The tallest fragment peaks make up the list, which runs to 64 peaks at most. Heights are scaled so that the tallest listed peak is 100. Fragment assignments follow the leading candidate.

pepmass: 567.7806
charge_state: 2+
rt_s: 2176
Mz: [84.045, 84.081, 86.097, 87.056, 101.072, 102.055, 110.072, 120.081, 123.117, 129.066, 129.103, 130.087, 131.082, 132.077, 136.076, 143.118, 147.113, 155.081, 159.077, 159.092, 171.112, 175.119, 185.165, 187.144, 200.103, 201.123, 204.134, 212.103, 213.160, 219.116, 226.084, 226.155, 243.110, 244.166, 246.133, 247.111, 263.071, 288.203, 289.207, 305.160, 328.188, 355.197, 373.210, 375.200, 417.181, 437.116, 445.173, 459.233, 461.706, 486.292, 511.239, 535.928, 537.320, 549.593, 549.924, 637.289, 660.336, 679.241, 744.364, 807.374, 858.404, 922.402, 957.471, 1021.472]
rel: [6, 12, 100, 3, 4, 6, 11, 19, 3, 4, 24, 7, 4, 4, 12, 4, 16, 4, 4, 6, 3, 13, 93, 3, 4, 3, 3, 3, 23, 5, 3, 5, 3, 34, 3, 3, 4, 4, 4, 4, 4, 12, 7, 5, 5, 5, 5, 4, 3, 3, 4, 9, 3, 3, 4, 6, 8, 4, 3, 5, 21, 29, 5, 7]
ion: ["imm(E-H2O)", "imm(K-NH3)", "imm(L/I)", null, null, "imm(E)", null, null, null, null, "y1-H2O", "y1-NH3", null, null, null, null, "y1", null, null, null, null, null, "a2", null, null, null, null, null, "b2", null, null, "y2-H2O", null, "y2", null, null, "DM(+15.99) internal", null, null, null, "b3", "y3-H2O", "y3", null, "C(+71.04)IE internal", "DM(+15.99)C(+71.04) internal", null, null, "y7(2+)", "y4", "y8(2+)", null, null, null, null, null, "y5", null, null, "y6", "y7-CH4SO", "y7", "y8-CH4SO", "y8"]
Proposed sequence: IVDM(+15.99)C(+71.04)IEPK 90%
Modifications: oxidation on M4 and propionamide on C5
Theoretical neutral mass: 1133.5461 Da
Precursor mass error: +0.5 ppm
Share of listed intensity explained: 70%
Bond coverage: 8 of 8
Protein's organism: Ectocarpus siliculosus
Observed mass: 1133.547 Da
Residues the ladder does not order: none

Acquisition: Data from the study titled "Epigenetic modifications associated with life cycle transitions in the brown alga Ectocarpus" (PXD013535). Sample: Ectocarpus siliculosus. Digestion was done with trypsin. Note that the data were acquired on Q Exactive HF-X with HCD fragmentation.